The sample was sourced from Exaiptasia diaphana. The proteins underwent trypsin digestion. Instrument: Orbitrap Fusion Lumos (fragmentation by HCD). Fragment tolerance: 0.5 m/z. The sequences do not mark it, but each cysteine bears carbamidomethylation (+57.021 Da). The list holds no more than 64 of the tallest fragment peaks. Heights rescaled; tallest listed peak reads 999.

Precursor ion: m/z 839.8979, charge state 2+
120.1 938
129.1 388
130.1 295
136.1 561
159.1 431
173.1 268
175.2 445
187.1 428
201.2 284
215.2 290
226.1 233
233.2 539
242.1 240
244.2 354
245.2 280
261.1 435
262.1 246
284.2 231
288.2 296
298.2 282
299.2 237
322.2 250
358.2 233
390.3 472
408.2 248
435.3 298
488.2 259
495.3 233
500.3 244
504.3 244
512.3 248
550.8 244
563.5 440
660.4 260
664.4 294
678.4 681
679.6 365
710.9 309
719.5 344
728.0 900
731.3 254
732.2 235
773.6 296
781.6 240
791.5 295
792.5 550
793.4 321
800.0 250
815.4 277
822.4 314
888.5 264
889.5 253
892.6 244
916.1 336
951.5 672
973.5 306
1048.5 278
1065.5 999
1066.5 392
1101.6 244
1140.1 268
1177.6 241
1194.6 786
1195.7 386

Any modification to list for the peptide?
The answer is yes: cyclisation to pyroglutamate on the N-terminus.

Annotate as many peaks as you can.
| m/z | ion |
|---|---|
| 175.2 | y1 |
| 288.2 | y2 |
| 435.3 | y3 |
| 563.5 | y4 |
| 678.4 | y5 |
| 791.5 | y6 |
| 951.5 | y7 |
| 1065.5 | y8 |
| 1194.6 | y9 |
| 728.0 | y11^2+ |
| 322.2 | b3 |
| 888.5 | b7 |
| 660.4 | y5-H2O |
| 1177.6 | y9-NH3 |
| 120.1 | imm F |
| 136.1 | imm Y |
| 679.6 | y5 isotope |
| 1066.5 | y8 isotope |
| 1195.7 | y9 isotope |

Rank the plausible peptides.
[Gln->pyro-Glu]-QIPYENCLDQFLR
Reliability: very strong, 99%

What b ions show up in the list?
b3 and b7.

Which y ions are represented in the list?
y1, y2, y3, y4, y5, y6, y7, y8, y9 and y11.

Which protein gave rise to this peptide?
Uncharacterized protein (A0A913XJT8), residues 301 to 313.